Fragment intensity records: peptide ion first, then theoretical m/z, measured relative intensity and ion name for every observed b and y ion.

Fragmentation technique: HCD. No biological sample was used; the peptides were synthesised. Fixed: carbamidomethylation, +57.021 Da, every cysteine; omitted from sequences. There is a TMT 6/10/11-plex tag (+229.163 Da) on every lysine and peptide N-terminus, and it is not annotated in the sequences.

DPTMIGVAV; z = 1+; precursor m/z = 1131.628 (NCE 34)
189.123 2% = y(2) / 345.197 100% = b(1) / 442.250 6% = b(2) / 543.298 41% = b(3) / 674.338 86% = b(4) / 787.422 42% = b(5)
844.444 64% = b(6) / 943.512 28% = b(7) / 1014.549 12% = b(8)

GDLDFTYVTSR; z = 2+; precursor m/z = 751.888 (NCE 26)
175.119 28% = y(1) / 262.151 5% = y(2) / 287.192 5% = b(1) / 363.199 7% = y(3) / 402.219 56% = b(2) / 462.267 5% = y(4)
515.303 10% = b(3) / 625.330 5% = y(5) / 630.330 100% = b(4) / 726.378 6% = y(6) / 777.398 11% = b(5) / 873.446 97% = y(7)
878.446 23% = b(6) / 988.473 10% = y(8) / 1041.509 27% = b(7) / 1101.557 46% = y(9) / 1140.578 25% = b(8) / 1216.584 6% = y(10)
1241.625 9% = b(9) / 1328.657 9% = b(10)

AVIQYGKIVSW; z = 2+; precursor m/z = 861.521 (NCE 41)
205.097 3% = y(1) / 292.129 5% = y(2) / 301.207 100% = b(1) / 400.276 99% = b(2) / 504.282 1% = y(4) / 513.360 53% = b(3)
609.884 48% = b(7)^2 / 641.418 51% = b(4) / 666.426 13% = b(8)^2 / 715.960 5% = b(9)^2 / 759.476 2% = b(10)^2 / 804.482 14% = b(5)
861.503 23% = b(6) / 918.561 19% = y(6) / 1081.624 8% = y(7) / 1209.683 4% = y(8) / 1218.761 1% = b(7) / 1322.767 3% = y(9)
1421.835 1% = y(10)